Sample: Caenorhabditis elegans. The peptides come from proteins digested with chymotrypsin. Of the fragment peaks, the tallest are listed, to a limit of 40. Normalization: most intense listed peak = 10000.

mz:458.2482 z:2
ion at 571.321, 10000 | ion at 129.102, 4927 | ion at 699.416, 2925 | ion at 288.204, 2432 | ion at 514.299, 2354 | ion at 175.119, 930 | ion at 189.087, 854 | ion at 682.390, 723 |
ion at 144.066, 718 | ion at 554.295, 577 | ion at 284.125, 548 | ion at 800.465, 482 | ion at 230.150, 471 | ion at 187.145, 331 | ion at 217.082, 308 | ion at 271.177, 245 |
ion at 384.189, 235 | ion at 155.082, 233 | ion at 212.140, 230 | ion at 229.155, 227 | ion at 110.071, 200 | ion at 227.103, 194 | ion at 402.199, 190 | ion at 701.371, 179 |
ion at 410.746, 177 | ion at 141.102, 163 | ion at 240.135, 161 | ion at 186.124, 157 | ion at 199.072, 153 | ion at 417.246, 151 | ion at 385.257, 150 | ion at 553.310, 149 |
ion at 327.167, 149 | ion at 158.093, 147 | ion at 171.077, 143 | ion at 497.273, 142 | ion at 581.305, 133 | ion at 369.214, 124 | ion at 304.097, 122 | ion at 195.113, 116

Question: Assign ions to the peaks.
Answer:
175.12	y1
288.20	y2
417.25	y3
514.30	y4
571.32	y5
699.42	y6
800.47	y7
217.08	b2
402.20	b4
158.09	y1-17
271.18	y2-17
497.27	y4-17
553.31	y5-18
554.30	y5-17
682.39	y6-17
199.07	b2-18
327.17	b3-18
384.19	b4-18
189.09	a2
155.08	int. GP
186.12	int. KG
212.14	int. TK-18
227.10	int. PE
230.15	int. TK
284.13	int. GPE

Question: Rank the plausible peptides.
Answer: DTKGPEIR (99%)

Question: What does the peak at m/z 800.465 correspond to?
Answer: That's y7 at m/z 800.465, in other words the last 7 residues (TKGPEIR), charge 1+.

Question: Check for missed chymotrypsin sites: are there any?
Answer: Missed sites: 0.

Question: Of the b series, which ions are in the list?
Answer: b2 and b4.